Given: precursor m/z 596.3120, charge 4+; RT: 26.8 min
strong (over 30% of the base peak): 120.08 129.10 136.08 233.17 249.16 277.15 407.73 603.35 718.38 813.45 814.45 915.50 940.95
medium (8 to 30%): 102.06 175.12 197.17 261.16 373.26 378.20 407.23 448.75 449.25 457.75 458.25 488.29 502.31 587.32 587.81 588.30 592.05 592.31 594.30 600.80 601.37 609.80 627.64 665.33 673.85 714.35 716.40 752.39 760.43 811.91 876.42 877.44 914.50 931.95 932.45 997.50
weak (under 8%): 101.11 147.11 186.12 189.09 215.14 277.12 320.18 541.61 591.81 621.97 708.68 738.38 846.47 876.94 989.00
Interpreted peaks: 175.12 is y1 +R, 373.26 is y3 +VV, 502.31 is y4 +E, 603.35 is y5 +T, 718.38 is y6 +D, 846.47 is y7 +K, 609.80 is y10++ +EEN, 673.85 is y11++ +K, 738.38 is y12++ +E, 811.91 is y13++ +F, 541.61 is y13+++, 876.42 is y14++ +E, 997.50 is y16++ +IE, 665.33 is y16+++, 714.35 is y17+++ +F, 760.43 is b6, 940.95 is b15++, 627.64 is b15+++, 600.80 is y10-H2O++, 989.00 is y16-NH3++, 186.12 is b3-H2O++, 931.95 is b15-H2O++, 932.45 is b15-NH3++, 101.11 is a1, 591.81 is precursor-H2O++++, 592.05 is precursor-NH3++++, 102.06 is imm(E), 120.08 is imm(F), 592.31 is precursor-NH3++++ M+1
Possible peptides: {"KLFIEEFEKEENKDTEVVR": "50%", "KLFLEEFEKEENKDTEVVR": "50%"}
The I/L forms fit the peaks equally well.
Observed mass: 2381.219 Da
Likely co-fragmented peptide: YLTPDLGGNLK, charge 2, m/z 595.83; its peaks: 147.11 is y1, 277.15 is b2, 378.20 is b3, 488.29 is y5, 601.37 is y6, 716.40 is y7, 813.45 is y8, 914.50 is y9

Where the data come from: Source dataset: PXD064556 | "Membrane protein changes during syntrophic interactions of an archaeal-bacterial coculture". Organisms in this study: Nitratidesulfovibrio vulgaris str. Hildenborough and Methanococcus maripaludis S2. Sample conditions: treatment: monoculture; material: whole cells; medium: CCMA medium, anaerobic, 37 °C; time: stationary phase. Enzymatic digestion was performed using trypsin. Recorded with HCD fragmentation (instrument: Orbitrap Exploris 480).